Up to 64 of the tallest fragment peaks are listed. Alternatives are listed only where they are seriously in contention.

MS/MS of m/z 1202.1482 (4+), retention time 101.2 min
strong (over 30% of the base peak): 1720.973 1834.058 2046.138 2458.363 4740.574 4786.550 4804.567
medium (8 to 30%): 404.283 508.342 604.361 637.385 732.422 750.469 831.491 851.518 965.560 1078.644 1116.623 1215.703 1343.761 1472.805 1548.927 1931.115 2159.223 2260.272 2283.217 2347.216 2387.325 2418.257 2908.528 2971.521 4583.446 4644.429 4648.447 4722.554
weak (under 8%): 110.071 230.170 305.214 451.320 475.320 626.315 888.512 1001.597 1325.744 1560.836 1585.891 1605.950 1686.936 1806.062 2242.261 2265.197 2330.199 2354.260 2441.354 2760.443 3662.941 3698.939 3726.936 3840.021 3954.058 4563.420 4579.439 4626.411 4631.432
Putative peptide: (tmtpro)-VAEQVGIDK(tmtpro)GDIPDLTQAPSSLM(ox)ETLEQHLNTLEGK(tmtpro)
Probability: 0.99
Molecular formula: C190[13C]21H349N47[15N]6O70S
Monoisotopic mass: 4804.5626 Da
Precursor error: +0.2 ppm
Share of listed intensity explained: 58%
Source protein: Synaptosome associated protein 91 (Snap91, A0ABK0L3L7)
Residues: 253-288
Species: Rattus norvegicus
Assigned peaks: 451.32 is y1, 508.34 is y2, 637.39 is y3, 750.47 is y4, 851.52 is y5, 965.56 is y6, 1078.64 is y7, 1215.70 is y8, 1343.76 is y9, 1472.81 is y10, 1585.89 is y11, 1686.94 is y12, 2347.22 is y18, 2418.26 is y19, 2760.44 is y22, 404.28 is b1, 475.32 is b2, 604.36 is b3, 732.42 is b4, 831.49 is b5, 888.51 is b6, 1001.60 is b7, 1116.62 is b8, 1548.93 is b9, 1605.95 is b10, 1720.97 is b11, 1834.06 is b12, 1931.12 is b13, 2046.14 is b14, 2159.22 is b15, 2260.27 is b16, 1325.74 is y9-H2O, 2283.22 is y18-CH4SO, 2330.20 is y18-NH3, 2354.26 is y19-CH4SO, 2908.53 is y24-CH4SO, 2242.26 is b16-H2O, 2441.35 is b18-H2O, 1806.06 is a12, 626.32 is internal PDLTQA, 110.07 is imm(H), 305.21 is whole tag

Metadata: Taxonomy: Rattus norvegicus. Recorded for this sample: material: hippocampus; time: young adult (8 weeks old at start); tmt mix: ethanol gavage and water gavage rats; fraction: 2. Enzymatic digestion was performed using trypsin. Acquisition instrument: Q Exactive HF.